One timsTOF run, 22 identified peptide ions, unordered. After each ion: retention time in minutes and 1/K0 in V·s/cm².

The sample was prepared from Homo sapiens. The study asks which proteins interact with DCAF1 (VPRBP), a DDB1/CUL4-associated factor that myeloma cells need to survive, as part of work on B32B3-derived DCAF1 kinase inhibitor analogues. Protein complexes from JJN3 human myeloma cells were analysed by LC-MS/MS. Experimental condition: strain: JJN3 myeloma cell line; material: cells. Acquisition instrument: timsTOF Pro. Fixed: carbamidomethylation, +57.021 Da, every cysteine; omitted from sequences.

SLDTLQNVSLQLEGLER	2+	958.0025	100.4	1.134
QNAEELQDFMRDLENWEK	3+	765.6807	107.2	0.902
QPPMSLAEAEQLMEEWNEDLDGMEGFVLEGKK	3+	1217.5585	118.7	1.113
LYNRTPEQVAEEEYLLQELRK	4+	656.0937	88.0	0.879
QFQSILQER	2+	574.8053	61.2	0.891
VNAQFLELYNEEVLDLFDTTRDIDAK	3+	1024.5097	113.6	1.177
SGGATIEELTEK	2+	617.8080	54.4	0.877
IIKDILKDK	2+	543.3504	39.9	0.875
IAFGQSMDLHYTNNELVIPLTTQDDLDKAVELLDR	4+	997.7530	111.1	1.008
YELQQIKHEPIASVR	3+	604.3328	55.6	0.853
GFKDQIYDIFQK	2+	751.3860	88.3	0.995
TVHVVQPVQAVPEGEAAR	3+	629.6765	55.0	0.850
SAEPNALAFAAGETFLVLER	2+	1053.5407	111.7	1.190
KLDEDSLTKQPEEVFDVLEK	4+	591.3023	91.7	0.851
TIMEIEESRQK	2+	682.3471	42.1	0.973
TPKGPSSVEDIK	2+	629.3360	38.0	0.901
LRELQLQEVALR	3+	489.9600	71.2	0.798
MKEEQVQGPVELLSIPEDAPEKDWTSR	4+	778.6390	93.3	0.940
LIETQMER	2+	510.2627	41.6	0.815
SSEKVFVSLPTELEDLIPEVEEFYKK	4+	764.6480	113.5	0.938
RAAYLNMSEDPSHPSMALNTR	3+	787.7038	65.1	0.938
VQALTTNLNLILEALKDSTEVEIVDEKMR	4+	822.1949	113.6	1.029